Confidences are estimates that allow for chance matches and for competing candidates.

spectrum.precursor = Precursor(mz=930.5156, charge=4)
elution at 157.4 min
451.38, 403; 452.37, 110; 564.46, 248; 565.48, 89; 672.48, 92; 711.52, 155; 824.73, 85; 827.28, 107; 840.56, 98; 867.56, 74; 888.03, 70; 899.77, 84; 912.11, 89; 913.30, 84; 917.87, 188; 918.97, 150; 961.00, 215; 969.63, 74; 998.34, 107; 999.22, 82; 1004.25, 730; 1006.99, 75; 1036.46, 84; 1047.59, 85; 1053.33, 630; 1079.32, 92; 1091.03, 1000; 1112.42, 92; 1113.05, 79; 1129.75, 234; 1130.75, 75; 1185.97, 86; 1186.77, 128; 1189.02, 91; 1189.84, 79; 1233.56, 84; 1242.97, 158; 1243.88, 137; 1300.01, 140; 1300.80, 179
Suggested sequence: (tmtpro)-NSTELSEMFPVLPGSHLLLNNPALEFIK(tmtpro) (good)
Chemical formula: C158[13C]14H274N36[15N]4O48S; Error: +0.9 ppm; Source protein: DNA polymerase epsilon catalytic subunit A (POLE, Q07864); Organism: Homo sapiens; Residues the ladder does not order: N1-F9, P10-V11, L12-L19, P22-L24
Assigned peaks: {"y1": 451.38, "y2": 564.46, "y3": 711.52, "y4": 840.56, "y17^2": 1091.03, "y19^2": 1189.02, "b9^2": 672.48, "b19^2": 1185.97, "b20^2": 1242.97, "b21^2": 1300.01, "b7-H2O": 1047.59, "b16-H2O^2": 1006.99, "y1 iso1": 452.37, "y2 iso1": 565.48}

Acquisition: The origin of the sample is Homo sapiens. HEK293T cells were subjected to Torin1 treatment or withdrawal of single amino acids, and newly synthesized proteins were labelled with azidohomoalanine, enriched on streptavidin and quantified by TMTpro 16plex. Conditions of this sample: strain: HEK293T; material: cultured cells; extract: AHA-labelled newly synthesized proteins, streptavidin enrichment. Digestion was done with trypsin. Instrument: Orbitrap Fusion Lumos (fragmentation by CID). Fragment masses are of low resolution, good to about 0.5 m/z.